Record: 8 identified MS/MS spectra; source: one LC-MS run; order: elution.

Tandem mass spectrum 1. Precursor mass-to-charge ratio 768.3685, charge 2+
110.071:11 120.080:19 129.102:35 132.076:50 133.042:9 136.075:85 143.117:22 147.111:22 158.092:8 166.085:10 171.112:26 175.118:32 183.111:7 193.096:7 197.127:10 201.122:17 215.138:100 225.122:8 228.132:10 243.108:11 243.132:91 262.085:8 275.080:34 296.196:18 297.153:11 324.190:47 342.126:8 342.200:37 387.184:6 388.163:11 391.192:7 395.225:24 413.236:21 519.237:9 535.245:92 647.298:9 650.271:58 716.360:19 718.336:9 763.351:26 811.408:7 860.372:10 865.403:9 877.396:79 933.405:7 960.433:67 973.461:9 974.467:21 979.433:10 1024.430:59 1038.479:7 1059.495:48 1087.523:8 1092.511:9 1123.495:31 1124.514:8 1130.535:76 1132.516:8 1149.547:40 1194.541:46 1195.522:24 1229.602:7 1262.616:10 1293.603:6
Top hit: ELVAVM(+15.99)NLDGSSER
Confidence: almost certain
Taxon: Mytilus edulis
Measured neutral mass: 1534.722 Da
Interpreted peaks:
110.071 11 ?
120.080 19 ?
129.102 35 ?
132.076 50 ?
133.042 9 ?
136.075 85 ?
143.117 22 internal-VA-28
147.111 22 ?
158.092 8 y1-17
166.085 10 ?
171.112 26 internal-VA
175.118 32 y1
183.111 7 ?
193.096 7 ?
197.127 10 ?
201.122 17 ?
215.138 100 a2
225.122 8 b2-18
228.132 10 internal-NL
243.108 11 ?
243.132 91 b2
262.085 8 internal-M(+15.99)N
275.080 34 ?
296.196 18 ?
297.153 11 ?
324.190 47 b3-18
342.126 8 ?
342.200 37 b3
387.184 6 ?
388.163 11 ?
391.192 7 y3
395.225 24 b4-18
413.236 21 b4
519.237 9 ?
535.245 92 y5
647.298 9 y12^2
650.271 58 y6
716.360 19 ?
718.336 9 ?
763.351 26 y7
811.408 7 ?
860.372 10 y8-17
865.403 9 ?
877.396 79 y8
933.405 7 ?
960.433 67 y9-64
973.461 9 ?
974.467 21 ?
979.433 10 ?
1024.430 59 y9
1038.479 7 ?
1059.495 48 y10-64
1087.523 8 ?
1092.511 9 ?
1123.495 31 y10
1124.514 8 ?
1130.535 76 y11-64
1132.516 8 ?
1149.547 40 ?
1194.541 46 y11
1195.522 24 ?
1229.602 7 y12-64
1262.616 10 ?
1293.603 6 y12

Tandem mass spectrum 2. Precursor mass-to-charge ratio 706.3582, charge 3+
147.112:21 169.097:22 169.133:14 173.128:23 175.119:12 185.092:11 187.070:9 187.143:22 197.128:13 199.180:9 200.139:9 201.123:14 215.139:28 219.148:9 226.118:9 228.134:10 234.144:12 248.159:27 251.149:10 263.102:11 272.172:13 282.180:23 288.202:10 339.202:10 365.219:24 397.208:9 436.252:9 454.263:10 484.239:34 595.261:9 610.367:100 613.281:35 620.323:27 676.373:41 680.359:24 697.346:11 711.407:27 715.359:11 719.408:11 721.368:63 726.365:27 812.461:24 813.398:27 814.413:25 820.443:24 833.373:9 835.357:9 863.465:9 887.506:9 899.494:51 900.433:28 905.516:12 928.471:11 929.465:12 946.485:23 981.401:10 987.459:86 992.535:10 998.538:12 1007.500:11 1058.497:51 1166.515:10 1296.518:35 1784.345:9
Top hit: ITSQTTTVNLASSSIESYSK
Confidence: almost certain
Taxon: Mytilus edulis
Measured neutral mass: 2116.053 Da
Interpreted peaks:
147.112 21 y1
169.097 22 ?
169.133 14 ?
173.128 23 ?
175.119 12 ?
185.092 11 ?
187.070 9 ?
187.143 22 a2
197.128 13 b2-18
199.180 9 ?
200.139 9 ?
201.123 14 ?
215.139 28 b2
219.148 9 ?
226.118 9 ?
228.134 10 ?
234.144 12 y2
248.159 27 ?
251.149 10 ?
263.102 11 ?
272.172 13 ?
282.180 23 ?
288.202 10 ?
339.202 10 ?
365.219 24 ?
397.208 9 y3
436.252 9 ?
454.263 10 ?
484.239 34 y4
595.261 9 ?
610.367 100 ?
613.281 35 y5
620.323 27 ?
676.373 41 ?
680.359 24 ?
697.346 11 ?
711.407 27 ?
715.359 11 b7-18
719.408 11 ?
721.368 63 ?
726.365 27 y6
812.461 24 ?
813.398 27 y7
814.413 25 ?
820.443 24 ?
833.373 9 ?
835.357 9 ?
863.465 9 ?
887.506 9 ?
899.494 51 ?
900.433 28 y8
905.516 12 ?
928.471 11 b9-18
929.465 12 ?
946.485 23 b9
981.401 10 ?
987.459 86 y9
992.535 10 ?
998.538 12 ?
1007.500 11 ?
1058.497 51 y10
1166.515 10 ?
1296.518 35 ?
1784.345 9 ?

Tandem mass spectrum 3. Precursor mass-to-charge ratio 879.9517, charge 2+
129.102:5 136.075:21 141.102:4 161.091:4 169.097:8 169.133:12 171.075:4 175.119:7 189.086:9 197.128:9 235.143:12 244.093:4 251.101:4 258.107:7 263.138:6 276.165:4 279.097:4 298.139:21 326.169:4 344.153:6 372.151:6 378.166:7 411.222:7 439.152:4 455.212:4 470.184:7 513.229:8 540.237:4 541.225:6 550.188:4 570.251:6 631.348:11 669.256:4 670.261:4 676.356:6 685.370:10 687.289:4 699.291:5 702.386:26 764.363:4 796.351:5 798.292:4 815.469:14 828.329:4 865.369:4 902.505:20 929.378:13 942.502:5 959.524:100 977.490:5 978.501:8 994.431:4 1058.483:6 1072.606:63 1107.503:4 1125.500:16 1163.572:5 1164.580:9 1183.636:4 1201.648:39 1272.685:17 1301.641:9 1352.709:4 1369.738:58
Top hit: STSNPAELGSLANQLTR
Confidence: almost certain
Taxon: Mytilus edulis
Measured neutral mass: 1757.889 Da
Interpreted peaks:
129.102 5 ?
136.075 21 ?
141.102 4 internal-PA-28
161.091 4 a2
169.097 8 internal-PA
169.133 12 ?
171.075 4 b2-18
175.119 7 y1
189.086 9 b2
197.128 9 ?
235.143 12 ?
244.093 4 ?
251.101 4 ?
258.107 7 b3-18
263.138 6 ?
276.165 4 y2
279.097 4 ?
298.139 21 internal-PAE
326.169 4 ?
344.153 6 ?
372.151 6 b4-18
378.166 7 ?
411.222 7 internal-PAEL
439.152 4 ?
455.212 4 ?
470.184 7 b5-17
513.229 8 ?
540.237 4 b6-18
541.225 6 b6-17
550.188 4 ?
570.251 6 ?
631.348 11 y5
669.256 4 ?
670.261 4 b7-17
676.356 6 ?
685.370 10 y13^2
687.289 4 b7
699.291 5 ?
702.386 26 y6
764.363 4 ?
796.351 5 ?
798.292 4 ?
815.469 14 y7
828.329 4 ?
865.369 4 ?
902.505 20 y8
929.378 13 ?
942.502 5 y9-17
959.524 100 y9
977.490 5 ?
978.501 8 ?
994.431 4 ?
1058.483 6 ?
1072.606 63 y10
1107.503 4 ?
1125.500 16 ?
1163.572 5 ?
1164.580 9 ?
1183.636 4 y11-18
1201.648 39 y11
1272.685 17 y12
1301.641 9 ?
1352.709 4 y13-17
1369.738 58 y13

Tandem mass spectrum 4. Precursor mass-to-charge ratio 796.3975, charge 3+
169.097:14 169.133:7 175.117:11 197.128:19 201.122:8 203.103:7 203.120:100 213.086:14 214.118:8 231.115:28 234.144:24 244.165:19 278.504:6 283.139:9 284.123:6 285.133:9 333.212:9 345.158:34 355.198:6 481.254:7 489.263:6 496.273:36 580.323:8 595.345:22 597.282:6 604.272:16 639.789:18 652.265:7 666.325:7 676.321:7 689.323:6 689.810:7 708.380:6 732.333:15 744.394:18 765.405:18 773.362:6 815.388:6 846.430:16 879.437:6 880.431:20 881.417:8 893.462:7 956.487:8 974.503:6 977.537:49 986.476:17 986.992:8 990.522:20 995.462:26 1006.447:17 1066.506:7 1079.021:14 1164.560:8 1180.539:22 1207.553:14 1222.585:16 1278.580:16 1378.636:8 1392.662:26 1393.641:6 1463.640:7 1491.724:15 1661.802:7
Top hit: MVNAPVFHVNADDPDAVVYVSK
Confidence: highly likely
Taxon: Mytilus edulis
Measured neutral mass: 2386.171 Da
Interpreted peaks:
169.097 14 internal-AP
169.133 7 internal-PV-28
175.117 11 ?
197.128 19 internal-PV
201.122 8 ?
203.103 7 ?
203.120 100 a2
213.086 14 internal-DP
214.118 8 internal-VN
231.115 28 b2
234.144 24 y2
244.165 19 ?
278.504 6 ?
283.139 9 internal-NAP
284.123 6 internal-PDA
285.133 9 internal-FH
333.212 9 y3
345.158 34 b3
355.198 6 ?
481.254 7 internal-PVFH
489.263 6 y9^2
496.273 36 y4
580.323 8 internal-PVFHV
595.345 22 y5
597.282 6 ?
604.272 16 ?
639.789 18 b12-17^2
652.265 7 ?
666.325 7 ?
676.321 7 ?
689.323 6 ?
689.810 7 ?
708.380 6 ?
732.333 15 ?
744.394 18 ?
765.405 18 ?
773.362 6 ?
815.388 6 ?
846.430 16 ?
879.437 6 y16-18^2
880.431 20 ?
881.417 8 ?
893.462 7 ?
956.487 8 ?
974.503 6 ?
977.537 49 y9
986.476 17 y18^2
986.992 8 ?
990.522 20 ?
995.462 26 ?
1006.447 17 ?
1066.506 7 ?
1079.021 14 y20^2
1164.560 8 ?
1180.539 22 ?
1207.553 14 ?
1222.585 16 ?
1278.580 16 b12-17
1378.636 8 ?
1392.662 26 y13
1393.641 6 ?
1463.640 7 ?
1491.724 15 y14
1661.802 7 ?

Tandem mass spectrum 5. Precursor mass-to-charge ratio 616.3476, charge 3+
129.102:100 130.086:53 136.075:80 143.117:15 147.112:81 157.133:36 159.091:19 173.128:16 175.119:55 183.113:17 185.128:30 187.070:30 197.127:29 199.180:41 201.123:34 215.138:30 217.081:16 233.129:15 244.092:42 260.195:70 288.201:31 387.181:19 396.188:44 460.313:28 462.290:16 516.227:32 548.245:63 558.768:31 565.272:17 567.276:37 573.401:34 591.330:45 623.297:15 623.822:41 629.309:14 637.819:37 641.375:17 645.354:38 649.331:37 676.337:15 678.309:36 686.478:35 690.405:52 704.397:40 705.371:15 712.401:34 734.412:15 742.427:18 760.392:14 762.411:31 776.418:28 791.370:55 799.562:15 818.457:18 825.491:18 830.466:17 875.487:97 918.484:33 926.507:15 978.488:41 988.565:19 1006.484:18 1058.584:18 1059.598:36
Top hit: DRFEKDEQLLITVIK
Confidence: almost certain
Taxon: Mytilus edulis
Measured neutral mass: 1846.021 Da
Interpreted peaks:
129.102 100 y1-18
130.086 53 y1-17
136.075 80 ?
143.117 15 ?
147.112 81 y1
157.133 36 ?
159.091 19 ?
173.128 16 ?
175.119 55 ?
183.113 17 ?
185.128 30 ?
187.070 30 ?
197.127 29 ?
199.180 41 ?
201.123 34 ?
215.138 30 ?
217.081 16 ?
233.129 15 ?
244.092 42 ?
260.195 70 y2
288.201 31 ?
387.181 19 b6-18^2
396.188 44 b6^2
460.313 28 y4
462.290 16 ?
516.227 32 b8-17^2
548.245 63 b4
558.768 31 ?
565.272 17 ?
567.276 37 ?
573.401 34 y5
591.330 45 ?
623.297 15 ?
623.822 41 ?
629.309 14 b10-17^2
637.819 37 b10^2
641.375 17 ?
645.354 38 ?
649.331 37 ?
676.337 15 b5
678.309 36 ?
686.478 35 y6
690.405 52 ?
704.397 40 ?
705.371 15 ?
712.401 34 ?
734.412 15 ?
742.427 18 ?
760.392 14 ?
762.411 31 ?
776.418 28 ?
791.370 55 b6
799.562 15 y7
818.457 18 ?
825.491 18 ?
830.466 17 ?
875.487 97 ?
918.484 33 ?
926.507 15 ?
978.488 41 ?
988.565 19 ?
1006.484 18 ?
1058.584 18 ?
1059.598 36 ?

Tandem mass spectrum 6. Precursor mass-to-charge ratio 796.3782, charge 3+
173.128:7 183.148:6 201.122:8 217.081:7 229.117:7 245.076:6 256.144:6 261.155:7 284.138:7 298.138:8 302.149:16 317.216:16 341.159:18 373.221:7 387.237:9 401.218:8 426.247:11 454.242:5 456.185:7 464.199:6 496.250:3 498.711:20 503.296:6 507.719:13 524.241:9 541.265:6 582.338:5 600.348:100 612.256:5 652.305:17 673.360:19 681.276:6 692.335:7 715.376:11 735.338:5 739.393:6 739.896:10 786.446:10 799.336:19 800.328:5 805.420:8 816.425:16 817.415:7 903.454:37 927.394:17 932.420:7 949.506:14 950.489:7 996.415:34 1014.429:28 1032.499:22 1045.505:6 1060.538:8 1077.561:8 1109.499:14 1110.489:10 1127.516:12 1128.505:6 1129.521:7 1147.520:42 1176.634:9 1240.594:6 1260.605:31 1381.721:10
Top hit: DSIAHQM(+15.99)QSILDESTDPWGIK
Confidence: almost certain
Taxon: Mytilus edulis
Measured neutral mass: 2386.113 Da
Interpreted peaks:
173.128 7 internal-SI-28
183.148 6 ?
201.122 8 internal-SI
217.081 7 internal-ES
229.117 7 internal-LD
245.076 6 internal-DE
256.144 6 internal-PW-28
261.155 7 ?
284.138 7 internal-PW
298.138 8 b3-18
302.149 16 ?
317.216 16 y3
341.159 18 internal-PWG
373.221 7 ?
387.237 9 ?
401.218 8 ?
426.247 11 ?
454.242 5 internal-PWGI
456.185 7 internal-DPWG
464.199 6 b8^2
496.250 3 a5
498.711 20 b9-18^2
503.296 6 y4
507.719 13 b9^2
524.241 9 b5
541.265 6 ?
582.338 5 ?
600.348 100 y5
612.256 5 ?
652.305 17 b6
673.360 19 ?
681.276 6 ?
692.335 7 ?
715.376 11 y6
735.338 5 b7-64
739.393 6 ?
739.896 10 ?
786.446 10 ?
799.336 19 b7
800.328 5 ?
805.420 8 ?
816.425 16 y7
817.415 7 ?
903.454 37 y8
927.394 17 b8
932.420 7 ?
949.506 14 ?
950.489 7 ?
996.415 34 b9-18
1014.429 28 b9
1032.499 22 y9
1045.505 6 ?
1060.538 8 ?
1077.561 8 ?
1109.499 14 b10-18
1110.489 10 b10-17
1127.516 12 b10
1128.505 6 ?
1129.521 7 y10-18
1147.520 42 y10
1176.634 9 ?
1240.594 6 b11
1260.605 31 y11
1381.721 10 ?

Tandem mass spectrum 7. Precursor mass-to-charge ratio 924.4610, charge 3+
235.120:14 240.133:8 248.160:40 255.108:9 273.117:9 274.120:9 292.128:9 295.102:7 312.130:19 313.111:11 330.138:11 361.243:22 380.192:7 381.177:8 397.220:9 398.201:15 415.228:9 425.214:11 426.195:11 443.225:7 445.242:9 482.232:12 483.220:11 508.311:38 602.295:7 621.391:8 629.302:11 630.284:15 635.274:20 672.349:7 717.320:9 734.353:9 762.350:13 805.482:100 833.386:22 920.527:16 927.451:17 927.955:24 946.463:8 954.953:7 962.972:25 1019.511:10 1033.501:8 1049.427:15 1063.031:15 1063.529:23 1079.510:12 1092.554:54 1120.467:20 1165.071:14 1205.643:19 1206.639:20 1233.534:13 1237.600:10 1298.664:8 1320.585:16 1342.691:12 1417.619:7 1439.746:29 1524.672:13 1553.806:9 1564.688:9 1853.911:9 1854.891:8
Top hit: GNTGLGFSIAGGADNPHIGDDPSIFITK
Confidence: almost certain
Taxon: Mytilus edulis
Measured neutral mass: 2770.361 Da
Interpreted peaks:
235.120 14 internal-PH
240.133 8 ?
248.160 40 y2
255.108 9 b3-18
273.117 9 b3
274.120 9 internal-GFS-18
292.128 9 internal-GFS
295.102 7 ?
312.130 19 b4-18
313.111 11 b4-17
330.138 11 b4
361.243 22 y3
380.192 7 ?
381.177 8 ?
397.220 9 ?
398.201 15 ?
415.228 9 a5
425.214 11 b5-18
426.195 11 b5-17
443.225 7 b5
445.242 9 internal-PSIF
482.232 12 b6-18
483.220 11 b6-17
508.311 38 y4
602.295 7 ?
621.391 8 y5
629.302 11 b7-18
630.284 15 b7-17
635.274 20 internal-PHIGDD
672.349 7 ?
717.320 9 b8-17
734.353 9 b8
762.350 13 ?
805.482 100 y7
833.386 22 ?
920.527 16 ?
927.451 17 y18^2
927.955 24 y18^2 13C
946.463 8 ?
954.953 7 ?
962.972 25 y19^2
1019.511 10 y20^2
1033.501 8 ?
1049.427 15 ?
1063.031 15 y21^2
1063.529 23 y21^2 13C
1079.510 12 ?
1092.554 54 y10
1120.467 20 ?
1165.071 14 y23^2
1205.643 19 y11
1206.639 20 y11 13C
1233.534 13 ?
1237.600 10 ?
1298.664 8 ?
1320.585 16 ?
1342.691 12 y12
1417.619 7 ?
1439.746 29 y13
1524.672 13 ?
1553.806 9 y14
1564.688 9 ?
1853.911 9 y18
1854.891 8 ?

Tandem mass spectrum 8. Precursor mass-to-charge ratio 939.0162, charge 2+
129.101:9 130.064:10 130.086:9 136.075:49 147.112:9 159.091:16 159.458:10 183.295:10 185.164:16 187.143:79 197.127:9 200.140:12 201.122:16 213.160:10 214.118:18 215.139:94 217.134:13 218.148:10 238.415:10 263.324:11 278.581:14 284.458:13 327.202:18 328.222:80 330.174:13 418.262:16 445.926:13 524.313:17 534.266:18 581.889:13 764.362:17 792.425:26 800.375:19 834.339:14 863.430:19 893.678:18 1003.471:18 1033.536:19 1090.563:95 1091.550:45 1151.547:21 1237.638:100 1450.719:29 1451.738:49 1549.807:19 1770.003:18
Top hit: TILVNVFGGIVDC(+57.02)ATVAK
Confidence: almost certain
Taxon: Mytilus edulis
Measured neutral mass: 1876.018 Da
Interpreted peaks:
129.101 9 y1-18
130.064 10 ?
130.086 9 y1-17
136.075 49 ?
147.112 9 y1
159.091 16 ?
159.458 10 ?
183.295 10 ?
185.164 16 internal-LV-28
187.143 79 a2
197.127 9 b2-18
200.140 12 y2-18
201.122 16 y2-17
213.160 10 internal-LV
214.118 18 internal-VN
215.139 94 b2
217.134 13 ?
218.148 10 y2
238.415 10 ?
263.324 11 ?
278.581 14 ?
284.458 13 ?
327.202 18 internal-LVN
328.222 80 b3
330.174 13 ?
418.262 16 y4
445.926 13 ?
524.313 17 b5-17
534.266 18 ?
581.889 13 ?
764.362 17 y7
792.425 26 ?
800.375 19 ?
834.339 14 ?
863.430 19 y8
893.678 18 ?
1003.471 18 ?
1033.536 19 y10
1090.563 95 y11
1091.550 45 ?
1151.547 21 ?
1237.638 100 y12
1450.719 29 y14
1451.738 49 ?
1549.807 19 y15
1770.003 18 ?

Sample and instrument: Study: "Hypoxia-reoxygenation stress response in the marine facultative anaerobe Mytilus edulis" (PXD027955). Taxon: Mytilus edulis. Digestive gland mitochondria; Pro-Q Diamond phosphoprotein enrichment; short SDS-PAGE, in-gel reduction, alkylation, trypsin digestion, StageTip cleanup; nano-LC reversed phase ESI-MS/MS on Q Exactive Plus, label-free. Sample details: material: digestive gland mitochondria; extract: phosphoprotein enrichment; treatment: normoxic control. Protease used: trypsin.